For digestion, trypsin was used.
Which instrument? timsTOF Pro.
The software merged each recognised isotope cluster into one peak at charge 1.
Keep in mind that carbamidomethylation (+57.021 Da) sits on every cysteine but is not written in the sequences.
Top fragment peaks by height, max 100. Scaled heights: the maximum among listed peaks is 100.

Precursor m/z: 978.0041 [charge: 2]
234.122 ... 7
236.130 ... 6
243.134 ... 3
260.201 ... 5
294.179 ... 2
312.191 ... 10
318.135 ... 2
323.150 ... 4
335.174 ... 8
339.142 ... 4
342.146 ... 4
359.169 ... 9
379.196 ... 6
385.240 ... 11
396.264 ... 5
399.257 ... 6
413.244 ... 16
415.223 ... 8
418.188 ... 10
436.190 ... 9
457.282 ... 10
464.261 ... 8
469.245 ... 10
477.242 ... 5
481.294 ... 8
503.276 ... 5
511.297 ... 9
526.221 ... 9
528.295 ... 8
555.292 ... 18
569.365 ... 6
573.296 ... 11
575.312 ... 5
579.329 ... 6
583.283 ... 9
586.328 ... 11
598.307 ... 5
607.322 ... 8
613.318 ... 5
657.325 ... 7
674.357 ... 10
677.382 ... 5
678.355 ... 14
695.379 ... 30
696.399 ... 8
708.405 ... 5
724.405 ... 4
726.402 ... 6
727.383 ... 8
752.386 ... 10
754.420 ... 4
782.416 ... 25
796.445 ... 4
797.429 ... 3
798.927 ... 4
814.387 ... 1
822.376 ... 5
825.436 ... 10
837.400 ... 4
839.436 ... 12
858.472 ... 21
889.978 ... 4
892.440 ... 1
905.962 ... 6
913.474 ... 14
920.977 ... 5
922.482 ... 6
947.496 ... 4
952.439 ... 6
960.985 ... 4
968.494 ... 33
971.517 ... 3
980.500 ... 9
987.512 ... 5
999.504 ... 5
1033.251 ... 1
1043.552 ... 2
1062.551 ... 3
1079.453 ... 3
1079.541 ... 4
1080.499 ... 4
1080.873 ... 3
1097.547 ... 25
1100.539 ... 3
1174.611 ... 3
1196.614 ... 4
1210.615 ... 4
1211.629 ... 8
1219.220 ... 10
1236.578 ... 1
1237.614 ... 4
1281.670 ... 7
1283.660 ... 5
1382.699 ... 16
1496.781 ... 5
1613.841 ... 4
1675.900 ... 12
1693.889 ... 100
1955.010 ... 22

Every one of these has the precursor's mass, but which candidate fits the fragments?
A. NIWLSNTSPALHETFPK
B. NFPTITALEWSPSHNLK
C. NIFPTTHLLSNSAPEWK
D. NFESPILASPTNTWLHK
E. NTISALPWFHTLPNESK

B, NFPTITALEWSPSHNLK. b and y ions that find a matching peak: 1 for A, 17 for B, 5 for C, 2 for D and 1 for E.

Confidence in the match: 99%
Fragment annotation: 234.122 [a2] | 243.134 [internal LE] | 260.201 [y2] | 294.179 [internal PTI-H2O] | 312.191 [internal PTI] | 339.142 [internal SHN] | 342.146 [b3-NH3] | 359.169 [b3] | 399.257 [internal ITAL] | 436.190 [internal PSHN] | 511.297 [y4] | 555.292 [b5-H2O] | 573.296 [b5] | 657.325 [b6-NH3] | 674.357 [b6] | 677.382 [y6-H2O] | 678.355 [y6-NH3] | 695.379 [y6] | 727.383 [b7-H2O] | 782.416 [y7] | 798.927 [y14++] | 858.472 [b8] | 920.977 [y16++] | 968.494 [y8] | 987.512 [b9] | 1079.541 [y9-H2O] | 1080.499 [y9-NH3] | 1097.547 [y9] | 1210.615 [y10] | 1281.670 [y11] | 1382.699 [y12] | 1675.900 [y15-H2O] | 1693.889 [y15] | 1955.010 [precursor]